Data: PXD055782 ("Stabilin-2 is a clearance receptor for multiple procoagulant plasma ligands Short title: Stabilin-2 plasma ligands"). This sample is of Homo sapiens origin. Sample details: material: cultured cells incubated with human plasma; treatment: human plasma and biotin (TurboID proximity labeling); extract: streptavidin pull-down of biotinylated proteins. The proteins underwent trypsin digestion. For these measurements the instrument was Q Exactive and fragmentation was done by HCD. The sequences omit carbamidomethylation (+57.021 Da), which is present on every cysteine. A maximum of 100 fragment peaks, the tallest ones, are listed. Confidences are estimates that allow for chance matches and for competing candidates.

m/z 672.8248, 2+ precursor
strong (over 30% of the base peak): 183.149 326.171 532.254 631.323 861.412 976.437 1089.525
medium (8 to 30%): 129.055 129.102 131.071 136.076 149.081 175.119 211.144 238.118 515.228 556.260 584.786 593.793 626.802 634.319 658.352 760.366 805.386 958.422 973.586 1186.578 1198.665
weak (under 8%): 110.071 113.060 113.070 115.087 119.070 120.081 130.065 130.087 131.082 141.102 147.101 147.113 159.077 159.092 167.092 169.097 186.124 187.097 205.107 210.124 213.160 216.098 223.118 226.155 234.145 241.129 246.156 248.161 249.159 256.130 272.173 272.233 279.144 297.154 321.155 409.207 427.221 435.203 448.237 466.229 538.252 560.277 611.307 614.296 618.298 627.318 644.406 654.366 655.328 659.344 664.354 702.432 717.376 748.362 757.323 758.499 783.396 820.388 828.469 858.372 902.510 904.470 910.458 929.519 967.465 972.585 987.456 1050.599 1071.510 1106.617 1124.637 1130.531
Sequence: GTPLDTEVPMER - 0.99
Theoretical neutral mass: 1343.6391 Da
Error: -3.0 ppm
Share of listed intensity explained: 58%
Bond coverage: 9 of 11
Protein: Pyruvate carboxylase, mitochondrial (PC, P11498)
Position in protein: 819-830
Organism: Homo sapiens
Measured neutral mass: 1343.635 Da
Stretches of unproven order: G1-T2, M10-E11
Fragment assignments: 175.12 [y1], 435.20 [y3], 532.25 [y4], 631.32 [y5], 760.37 [y6], 861.41 [y7], 976.44 [y8], 1089.53 [y9], 1186.58 [y10], 593.79 [y10++], 159.08 [b2], 256.13 [b3], 910.46 [b9], 515.23 [y4-NH3], 614.30 [y5-NH3], 958.42 [y8-H2O], 1071.51 [y9-H2O], 584.79 [y10-H2O++], 238.12 [b3-H2O], 466.23 [b5-H2O], 131.08 [a2], 183.15 [internal PL-CO], 211.14 [internal PL], 326.17 [internal PLD], 427.22 [internal TPLD], 556.26 [internal PLDTE], 655.33 [internal PLDTEV]